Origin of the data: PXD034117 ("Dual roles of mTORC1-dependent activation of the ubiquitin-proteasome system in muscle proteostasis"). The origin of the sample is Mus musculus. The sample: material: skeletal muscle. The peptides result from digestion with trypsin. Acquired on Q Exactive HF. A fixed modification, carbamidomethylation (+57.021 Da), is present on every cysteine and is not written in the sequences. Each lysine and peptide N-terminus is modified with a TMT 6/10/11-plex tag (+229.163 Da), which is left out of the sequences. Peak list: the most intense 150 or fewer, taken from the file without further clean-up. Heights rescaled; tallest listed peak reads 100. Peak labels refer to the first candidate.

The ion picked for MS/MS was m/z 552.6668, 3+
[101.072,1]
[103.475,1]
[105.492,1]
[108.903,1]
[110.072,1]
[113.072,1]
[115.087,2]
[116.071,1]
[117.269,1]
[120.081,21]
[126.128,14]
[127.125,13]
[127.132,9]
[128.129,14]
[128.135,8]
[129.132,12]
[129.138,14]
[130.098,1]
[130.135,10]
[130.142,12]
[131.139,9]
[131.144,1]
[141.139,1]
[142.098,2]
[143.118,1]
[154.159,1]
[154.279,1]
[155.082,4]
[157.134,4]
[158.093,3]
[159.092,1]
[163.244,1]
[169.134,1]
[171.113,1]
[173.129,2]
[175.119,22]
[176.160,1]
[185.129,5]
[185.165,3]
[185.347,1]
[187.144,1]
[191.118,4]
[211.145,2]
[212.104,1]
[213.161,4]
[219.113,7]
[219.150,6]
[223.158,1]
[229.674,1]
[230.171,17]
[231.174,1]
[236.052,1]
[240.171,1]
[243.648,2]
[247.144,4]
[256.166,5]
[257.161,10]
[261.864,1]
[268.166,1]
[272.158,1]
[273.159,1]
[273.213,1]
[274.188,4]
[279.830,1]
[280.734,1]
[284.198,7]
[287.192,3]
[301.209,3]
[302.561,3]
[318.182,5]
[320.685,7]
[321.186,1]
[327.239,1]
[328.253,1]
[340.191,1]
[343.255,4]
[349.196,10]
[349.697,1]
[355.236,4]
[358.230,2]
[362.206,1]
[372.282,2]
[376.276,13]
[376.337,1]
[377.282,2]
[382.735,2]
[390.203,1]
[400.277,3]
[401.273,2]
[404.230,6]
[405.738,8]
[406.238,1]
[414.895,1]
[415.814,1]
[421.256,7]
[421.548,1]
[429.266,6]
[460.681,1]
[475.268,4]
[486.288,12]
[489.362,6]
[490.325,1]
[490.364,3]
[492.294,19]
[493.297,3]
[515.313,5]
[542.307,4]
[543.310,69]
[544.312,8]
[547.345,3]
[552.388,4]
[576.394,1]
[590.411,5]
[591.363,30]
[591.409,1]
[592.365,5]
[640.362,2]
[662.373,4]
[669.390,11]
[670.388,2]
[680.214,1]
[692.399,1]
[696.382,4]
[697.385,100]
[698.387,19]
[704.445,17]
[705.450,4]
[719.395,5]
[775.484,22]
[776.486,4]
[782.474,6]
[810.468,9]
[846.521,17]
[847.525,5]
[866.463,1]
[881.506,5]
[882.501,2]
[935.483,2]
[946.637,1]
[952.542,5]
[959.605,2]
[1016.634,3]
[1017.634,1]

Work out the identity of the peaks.
175.119  y1
274.188  y2
421.256  y3
492.294  y4
591.363  y5
704.445  y6
775.484  y7
846.521  y8
959.605  y9
1016.634  y10
301.209  b1
358.230  b2
429.266  b3
486.288  b4
543.310  b5
640.362  b6
697.385  b7
810.468  b8
881.506  b9
952.542  b10
158.093  y1-NH3
257.161  y2-NH3
404.230  y3-NH3
475.268  y4-NH3
273.213  a1
401.273  a3
515.313  a5
669.390  a7
782.474  a8
143.118  int. GL-CO
155.082  int. GP
157.134  int. LA-CO
171.113  int. GL
185.129  int. LA
185.165  int. LV-CO
191.118  int. AF-CO
212.104  int. GGP
213.161  int. LV
219.113  int. AF
219.150  int. FV-CO
247.144  int. FV
256.166  int. LAA
268.166  int. PGL
284.198  int. ALV
318.182  int. VAF
355.236  int. AALV
120.081  imm(F)
230.171  tag ion
126.128  tag reporter
127.125  tag reporter
127.132  tag reporter
128.129  tag reporter
128.135  tag reporter
129.132  tag reporter
129.138  tag reporter
130.135  tag reporter
130.142  tag reporter
131.139  tag reporter
131.144  tag reporter
231.174  tag ion M+1
493.297  y4 M+1
544.312  b5 M+1
592.365  y5 M+1
670.388  a7 M+1
698.387  b7 M+1
705.450  y6 M+1
776.486  y7 M+1
847.525  y8 M+1
1017.634  y10 M+1

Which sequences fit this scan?
AGAGGPGLAALVAFVR (0.99)

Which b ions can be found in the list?
b1, b2, b3, b4, b5, b6, b7, b8, b9 and b10.

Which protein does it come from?
Methylthioribose-1-phosphate isomerase (Mri1, Q9CQT1), residues 65 to 80.

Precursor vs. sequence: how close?
The theoretical value, m/z 552.6647, yields a relative error of +3.9 ppm.

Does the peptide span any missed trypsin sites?
No missed cleavages.